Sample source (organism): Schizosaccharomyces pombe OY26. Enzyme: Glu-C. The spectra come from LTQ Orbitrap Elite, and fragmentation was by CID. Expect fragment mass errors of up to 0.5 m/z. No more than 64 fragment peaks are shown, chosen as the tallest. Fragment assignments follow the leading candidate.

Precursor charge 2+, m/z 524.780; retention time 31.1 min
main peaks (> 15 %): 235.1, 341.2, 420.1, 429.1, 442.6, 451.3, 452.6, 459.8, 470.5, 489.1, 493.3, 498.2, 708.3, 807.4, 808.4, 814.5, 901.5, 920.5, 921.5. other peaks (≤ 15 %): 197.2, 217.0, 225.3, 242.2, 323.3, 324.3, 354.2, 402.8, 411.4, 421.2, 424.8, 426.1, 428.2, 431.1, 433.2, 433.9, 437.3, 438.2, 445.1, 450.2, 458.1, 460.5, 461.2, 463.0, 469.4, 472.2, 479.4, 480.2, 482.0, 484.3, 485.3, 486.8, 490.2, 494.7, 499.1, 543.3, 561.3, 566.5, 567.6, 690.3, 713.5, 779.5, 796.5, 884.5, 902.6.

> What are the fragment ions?
235.1 = y2+ +SE, 708.3 = y6+, 807.4 = y7+ +V, 920.5 = y8+ +L, 461.2 = y8++, 242.2 = b2+ +KL, 341.2 = b3+ +V, 469.4 = b4+ +K, 713.5 = b6+ +DE, 814.5 = b7+ +T, 901.5 = b8+ +S, 690.3 = y6-H2O+, 323.3 = b3-H2O+, 324.3 = b3-NH3+, 566.5 = b5-H2O+, 796.5 = b7-H2O+, 884.5 = b8-NH3+, 451.3 = b8++ or b4-H2O+, 808.4 = y7+ isotope, 902.6 = b8+ isotope, 921.5 = y8+ isotope

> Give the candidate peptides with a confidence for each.
KLVKDETSE, 99%

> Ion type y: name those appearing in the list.
y2, y6, y7 and y8.

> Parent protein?
Probable assembly chaperone of rpl4 (SPBC16D10.01c, Q1MTN8), residues 14 to 22.

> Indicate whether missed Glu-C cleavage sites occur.
Yes: after E6 (1 in all).